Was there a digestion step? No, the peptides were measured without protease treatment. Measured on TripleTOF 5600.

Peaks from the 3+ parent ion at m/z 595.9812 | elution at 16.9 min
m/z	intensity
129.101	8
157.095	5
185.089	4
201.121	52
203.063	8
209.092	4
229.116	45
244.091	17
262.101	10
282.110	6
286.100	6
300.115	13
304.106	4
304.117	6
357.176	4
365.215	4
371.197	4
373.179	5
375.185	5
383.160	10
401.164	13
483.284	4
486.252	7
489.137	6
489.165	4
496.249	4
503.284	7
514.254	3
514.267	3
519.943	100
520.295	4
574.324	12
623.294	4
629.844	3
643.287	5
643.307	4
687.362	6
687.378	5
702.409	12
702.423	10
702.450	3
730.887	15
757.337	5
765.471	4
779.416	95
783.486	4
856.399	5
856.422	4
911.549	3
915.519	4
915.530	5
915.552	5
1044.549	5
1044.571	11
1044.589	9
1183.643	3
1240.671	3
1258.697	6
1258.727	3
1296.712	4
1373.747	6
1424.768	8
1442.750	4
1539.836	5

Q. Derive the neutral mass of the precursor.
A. 1784.922 Da, i.e. (m/z − 1.00728) × 3.

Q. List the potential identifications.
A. VEPSDTIENVKAKIQD (confidence 0.99)

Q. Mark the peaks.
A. 157.10 int(PS-CO), 185.09 int(PS), 201.12 a2, 203.06 int(SD), 229.12 b2, 244.09 y2-H2O, 262.10 y2, 282.11 int(PSD-H2O), 286.10 int(SDT-H2O), 300.12 int(PSD), 304.12 int(SDT), 357.18 y3-H2O, 375.19 y3, 401.16 int(PSDT), 486.25 y4-NH3, 503.28 y4, 514.25 int(PSDTI), 514.27 y9-NH3²⁺, 519.94 y14³⁺, 574.32 y5, 629.84 y11²⁺, 643.29 int(PSDTIE), 687.36 y12²⁺, 702.41 y6, 730.89 y13²⁺, 779.42 y14²⁺, 783.49 y7-H2O, 915.53 y8, 1044.57 y9, 1240.67 y11-H2O, 1258.70 y11, 1373.75 y12, 1442.75 y13-H2O, 1539.84 y14-H2O